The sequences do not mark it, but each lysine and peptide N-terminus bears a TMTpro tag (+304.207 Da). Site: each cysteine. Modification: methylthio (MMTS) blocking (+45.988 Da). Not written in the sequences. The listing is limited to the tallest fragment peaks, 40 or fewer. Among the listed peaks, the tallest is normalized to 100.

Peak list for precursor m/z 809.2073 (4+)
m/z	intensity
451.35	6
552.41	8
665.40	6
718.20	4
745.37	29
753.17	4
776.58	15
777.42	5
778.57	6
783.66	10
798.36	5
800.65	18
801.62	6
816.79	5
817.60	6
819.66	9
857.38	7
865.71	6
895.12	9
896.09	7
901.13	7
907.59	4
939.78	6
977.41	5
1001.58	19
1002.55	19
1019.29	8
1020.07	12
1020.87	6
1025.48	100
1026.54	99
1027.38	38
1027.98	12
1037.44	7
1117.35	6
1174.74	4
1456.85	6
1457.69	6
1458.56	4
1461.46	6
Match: LMTHVDKAEGTTYRDELLTK
How sure: almost certain
Precursor mass error: +1.7 ppm
Explained intensity: 33%
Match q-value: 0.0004
Taxon: Homo sapiens
Residues whose order the peaks leave open: M2-V5, G10-D15
Assigned peaks:
y1 451.35
y2 552.41
y3 665.40
y14+++ 745.37
b8++ 753.17
b15+++ 776.58
y4 778.57
y15+++ 783.66
y11++ 800.65
b9++ 817.60
b16+++ 819.66
y12++ 865.71
b18+++ 895.12
y13++ 901.13
y5 907.59
y19+++ 939.78
b6 1001.58
y14++ 1117.35
y15++ 1174.74

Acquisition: Species of origin: Homo sapiens. Protease used: trypsin. Data were collected with CID fragmentation on Orbitrap Fusion Lumos. Fragments were measured at unit resolution, so match them within 0.5 m/z.